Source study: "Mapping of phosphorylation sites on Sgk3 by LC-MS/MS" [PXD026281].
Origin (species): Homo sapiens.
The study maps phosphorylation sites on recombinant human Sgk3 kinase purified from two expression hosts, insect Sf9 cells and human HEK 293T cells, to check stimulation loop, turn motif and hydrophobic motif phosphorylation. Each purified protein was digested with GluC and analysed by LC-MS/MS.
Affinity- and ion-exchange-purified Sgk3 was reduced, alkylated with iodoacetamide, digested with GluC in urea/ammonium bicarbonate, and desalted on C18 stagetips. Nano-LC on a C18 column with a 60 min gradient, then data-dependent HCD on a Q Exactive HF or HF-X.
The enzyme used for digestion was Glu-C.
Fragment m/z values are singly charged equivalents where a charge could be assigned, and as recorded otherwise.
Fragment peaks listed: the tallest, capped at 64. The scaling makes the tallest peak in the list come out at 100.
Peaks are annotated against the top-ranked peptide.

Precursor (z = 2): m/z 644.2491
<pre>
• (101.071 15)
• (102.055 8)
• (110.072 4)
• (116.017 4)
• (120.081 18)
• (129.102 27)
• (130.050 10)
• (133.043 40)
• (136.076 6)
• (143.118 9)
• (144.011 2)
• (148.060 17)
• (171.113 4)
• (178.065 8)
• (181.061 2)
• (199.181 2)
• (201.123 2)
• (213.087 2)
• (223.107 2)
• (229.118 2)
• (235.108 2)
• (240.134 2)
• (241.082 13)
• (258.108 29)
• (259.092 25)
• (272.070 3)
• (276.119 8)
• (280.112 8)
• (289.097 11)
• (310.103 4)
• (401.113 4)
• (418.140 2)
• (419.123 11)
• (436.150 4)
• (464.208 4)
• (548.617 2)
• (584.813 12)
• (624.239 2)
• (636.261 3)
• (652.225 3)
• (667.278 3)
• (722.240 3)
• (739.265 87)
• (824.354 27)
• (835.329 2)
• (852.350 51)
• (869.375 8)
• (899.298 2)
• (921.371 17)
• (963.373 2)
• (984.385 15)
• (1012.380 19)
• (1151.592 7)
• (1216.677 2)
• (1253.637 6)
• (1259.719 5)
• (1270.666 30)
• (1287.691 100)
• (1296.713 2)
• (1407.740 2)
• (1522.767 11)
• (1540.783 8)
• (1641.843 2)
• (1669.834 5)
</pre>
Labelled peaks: {"y1": 148.060, "y2": 276.119, "y3": 436.150, "b3": 464.208, "b4": 624.239, "b5": 739.265, "b6": 852.350, "b7": 1012.380, "y1-H2O": 130.050, "y2-H2O": 258.108, "y2-NH3": 259.092, "y3-H2O": 418.140, "y3-NH3": 419.123, "y7-NH3": 963.373, "b5-NH3": 722.240, "b6-NH3": 835.329, "a1": 133.043, "a2": 280.112, "a6": 824.354, "a7": 984.385, "internal DL-CO": 201.123, "internal DL": 229.118, "internal C[Carbamidomethyl]Q": 289.097, "immonium Q": 101.071, "immonium E": 102.055, "immonium F": 120.081}
Best match: C[Carbamidomethyl]FRC[Carbamidomethyl]DLC[Carbamidomethyl]QE, 99%
Mods: carbamidomethylation on C1, carbamidomethylation on C4 and carbamidomethylation on C7
Error: -0.4 ppm
Bond coverage: 6 of 8
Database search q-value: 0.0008
Order not shown by the fragments: C1-R3